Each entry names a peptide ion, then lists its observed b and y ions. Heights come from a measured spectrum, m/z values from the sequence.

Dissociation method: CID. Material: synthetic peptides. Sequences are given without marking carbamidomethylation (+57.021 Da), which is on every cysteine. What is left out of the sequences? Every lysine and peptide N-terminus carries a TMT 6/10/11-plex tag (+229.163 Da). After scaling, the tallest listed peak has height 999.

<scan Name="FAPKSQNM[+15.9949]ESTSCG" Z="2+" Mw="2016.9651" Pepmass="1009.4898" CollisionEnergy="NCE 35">
<x>754.403 1570.704 891.958 971.974 448.276 797.919 848.442 902.586 1641.741 377.239 1507.798 1117.677 901.303 785.856 1116.393 689.881 1231.720 616.364 787.260 989.618 821.374 1378.755 1473.651 323.102 511.182 1782.910 545.328 1594.830 1695.878</x>
<y>999 789 669 649 539 470 470 440 330 320 310 270 190 160 160 140 130 110 110 100 90 70 40 30 30 30 20 20 20</y>
<ion>"b9++" "y12" "b12++" "b13++" "b2" "b10++" "b11++" "b4" "y13" "b1" "b9" "b6" "y8" "y12++" "y10" "b8++" "b7" "b7++" "y7" "b5" "y13++" "b8" "y11" "y3" "y5" "b12" "b3" "b10" "b11"</ion>
</scan>

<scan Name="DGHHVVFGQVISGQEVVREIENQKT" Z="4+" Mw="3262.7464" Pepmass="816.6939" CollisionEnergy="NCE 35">
<x>980.039 787.441 653.349 923.497 1245.182 879.981 1195.647 603.815 1122.113 539.278 768.408 1029.573 388.206 437.740 797.434 709.891 753.407 1246.695 338.672 1093.603 511.274 676.336 775.405 781.917 849.117 909.166 929.817 605.382 722.920 725.394 729.404 806.103 848.468 910.468 1087.587 477.323 673.385 719.425 851.470 874.473 887.131 961.552 1021.542 345.197 416.237 616.000 640.337 686.718 845.947 960.002 973.859 1009.536 1208.650 1294.716 564.300 586.990 607.314 623.851 748.411 830.457 863.480 954.852 1048.903</x>
<y>999 874 599 549 500 475 475 425 425 300 300 300 275 250 250 225 225 200 175 175 150 150 125 125 125 125 125 100 100 100 100 100 100 100 100 75 75 75 75 75 75 75 75 50 50 50 50 50 50 50 50 50 50 50 25 25 25 25 25 25 25 25 25</y>
<ion>"y15++" "y11++" "b10++" "y14++" "y20++" "y13++" "y19++" "b9++" "y18++" "b3" "b19+++" "y16++" "b5++" "b6++" "y19+++" "b11++" "b12++" "y8" "b4++" "y17++" "b7++" "b4" "b5" "b13++" "b21+++" "y22+++" "b23+++" "y3" "y10++" "b18+++" "y17+++" "b20+++" "y5" "b15++" "b18++" "y2" "y9++" "y4" "y12++" "b6" "b22+++" "y6" "b7" "b1" "y8+++" "y14+++" "b16+++" "y16+++" "b14++" "b16++" "y24+++" "b17++" "b20++" "y21++" "b14+++" "y13+++" "b15+++" "y8++" "y18+++" "y20+++" "y21+++" "y23+++" "b24+++"</ion>
</scan>

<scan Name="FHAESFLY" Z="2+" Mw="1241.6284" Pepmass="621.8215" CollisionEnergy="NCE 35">
<x>531.284 474.742 401.208 948.478 357.692 714.377 295.165 801.409 514.298 585.335 1061.562 529.266</x>
<y>999 827 207 184 126 80 69 57 34 34 23 11</y>
<ion>"b7++" "b6++" "b5++" "b6" "b4++" "b4" "y2" "b5" "b2" "b3" "b7" "y4"</ion>
</scan>

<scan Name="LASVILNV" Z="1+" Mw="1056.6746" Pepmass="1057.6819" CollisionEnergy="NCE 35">
<x>713.476 826.560 940.603 600.392 501.323 414.291 343.254 715.435</x>
<y>999 979 609 549 220 110 50 10</y>
<ion>"b5" "b6" "b7" "b4" "b3" "b2" "b1" "y7"</ion>
</scan>

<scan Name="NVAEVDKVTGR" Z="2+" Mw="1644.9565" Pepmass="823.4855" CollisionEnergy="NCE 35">
<x>789.514 857.457 643.361 1203.689 1003.610 344.213 443.282 736.430 514.319 742.430 1132.652 1302.758 904.541 657.395 707.919 1471.852 395.261 651.883 607.861 1214.714 1313.783 333.188 432.257 502.309 602.348</x>
<y>999 899 220 210 180 170 140 130 100 90 90 90 80 60 60 60 50 50 40 40 30 20 20 20 20</y>
<ion>"y5" "b6" "b4" "y9" "y7" "b1" "b2" "b10++" "b3" "b5" "y8" "y10" "y6" "b8++" "b9++" "b10" "y5++" "y10++" "b7++" "b7" "b8" "y3" "y4" "y7++" "y9++"</ion>
</scan>